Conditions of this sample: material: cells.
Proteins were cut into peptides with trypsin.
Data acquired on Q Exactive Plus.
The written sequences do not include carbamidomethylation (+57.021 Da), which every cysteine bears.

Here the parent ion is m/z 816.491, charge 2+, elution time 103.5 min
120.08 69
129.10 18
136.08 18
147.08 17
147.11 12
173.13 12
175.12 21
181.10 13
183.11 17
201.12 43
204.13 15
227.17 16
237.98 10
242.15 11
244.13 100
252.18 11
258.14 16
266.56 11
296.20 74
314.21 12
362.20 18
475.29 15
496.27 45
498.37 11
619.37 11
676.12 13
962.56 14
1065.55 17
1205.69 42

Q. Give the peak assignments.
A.
mz,ion
120.08,imm. F
129.10,y1-H2O
147.11,y1
173.13,a2
183.11,b2-H2O
201.12,b2
204.13,y2
227.17,LL internal
244.13,GSV internal
258.14,y3-NH3
296.20,b3-H2O
314.21,b3
362.20,y4
475.29,y5
962.56,y9
1205.69,y12

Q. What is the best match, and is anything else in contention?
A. VTLLGSVINLFLSAGK - secure

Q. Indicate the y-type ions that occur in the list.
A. y1, y2, y4, y5, y9 and y12.

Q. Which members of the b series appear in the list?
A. b2 and b3.